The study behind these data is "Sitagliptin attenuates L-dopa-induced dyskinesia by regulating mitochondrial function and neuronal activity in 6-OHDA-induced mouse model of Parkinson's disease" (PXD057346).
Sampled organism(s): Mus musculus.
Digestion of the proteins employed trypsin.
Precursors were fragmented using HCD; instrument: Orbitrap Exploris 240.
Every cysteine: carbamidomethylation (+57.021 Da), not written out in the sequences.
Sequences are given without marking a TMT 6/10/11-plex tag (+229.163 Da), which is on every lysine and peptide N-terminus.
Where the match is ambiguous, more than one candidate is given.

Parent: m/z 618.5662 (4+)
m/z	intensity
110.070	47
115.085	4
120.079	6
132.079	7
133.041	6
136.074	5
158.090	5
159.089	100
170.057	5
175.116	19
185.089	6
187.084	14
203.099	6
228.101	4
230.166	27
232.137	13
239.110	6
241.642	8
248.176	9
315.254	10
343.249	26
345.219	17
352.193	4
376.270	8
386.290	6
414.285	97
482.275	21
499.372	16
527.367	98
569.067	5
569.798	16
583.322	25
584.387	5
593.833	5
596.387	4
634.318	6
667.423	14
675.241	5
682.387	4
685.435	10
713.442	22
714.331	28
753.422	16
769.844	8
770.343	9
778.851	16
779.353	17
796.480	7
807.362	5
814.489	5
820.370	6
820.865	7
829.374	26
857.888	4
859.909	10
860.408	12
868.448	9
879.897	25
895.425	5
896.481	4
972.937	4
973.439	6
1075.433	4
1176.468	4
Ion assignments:
y1+ +R 175.116
y2+ +G 232.137
y3+ +I 345.219
y4+ +H 482.275
y4++ 241.642
y5+ +T 583.322
y6+ +V 682.387
y7+ +A 753.422
y8+ +D 868.448
y10++ +NR 569.798
y11++ +E 634.318
y12++ +C 714.331
y13++ +E 778.851
y14++ +T 829.374
y15++ +T 879.897
y16++ +W 972.937
b1+ +I 343.249
b2+ +A 414.285
b3+ +I 527.367
b4+ +W 713.442
b5+ +T 814.489
b12++ 859.909
b13++ +A 895.425
y1-NH3+ 158.090
y13-H2O++ 769.844
y13-NH3++ 770.343
y14-H2O++ 820.370
y14-NH3++ 820.865
b5-H2O+ 796.480
a1+ 315.254
a2+ 386.290
a3+ 499.372
TT-H2O internal 185.089
TT internal 203.099
TH internal 239.110
THI internal 352.193
immonium H 110.070
immonium C(cam) 133.041
immonium W 159.089
whole tag 230.166
y13++ isotope 779.353
b12++ isotope 860.408
y16++ isotope 973.439
Hits:
1. IAIWTTECENRDAVTHIGR (prob. 99%)
Molecular formula: C103[13C]4H172N31[15N]O33S
Calculated mass: 2470.2590 Da
Bond coverage: 17 of 18
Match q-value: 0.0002
From protein: Eukaryotic translation initiation factor 4E (Eif4e, P63073)
Residues: 163-181
Neutral mass: 2470.236 Da
Residues the ladder does not order: N10-R11